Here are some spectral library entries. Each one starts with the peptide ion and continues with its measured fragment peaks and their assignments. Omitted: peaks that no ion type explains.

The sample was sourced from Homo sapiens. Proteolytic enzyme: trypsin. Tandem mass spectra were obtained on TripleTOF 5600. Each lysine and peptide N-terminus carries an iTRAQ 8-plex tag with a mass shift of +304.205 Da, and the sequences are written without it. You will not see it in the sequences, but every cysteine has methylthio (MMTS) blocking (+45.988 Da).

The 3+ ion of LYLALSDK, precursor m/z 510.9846
[
136.074 218 immonium Y
305.210 243 tag ion
418.296 999 b1
451.315 364 y1
553.362 218 a2
566.344 218 y2
581.359 973 b2
653.374 388 y3
694.436 292 b3
765.471 243 b4
]
ID confidence: 99%

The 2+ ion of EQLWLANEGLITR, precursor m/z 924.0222
[
175.120 70 y1
389.251 28 y3
434.258 140 b1
559.365 70 y5
562.320 118 b2
647.395 42 a3
675.398 98 b3
861.463 34 b4
873.487 84 y8
915.505 98 parent-NH3^2+
974.559 28 b5
986.548 60 y9
1172.647 99 y10
1413.765 70 y12
1847.040 999 parent
]
ID confidence: 99%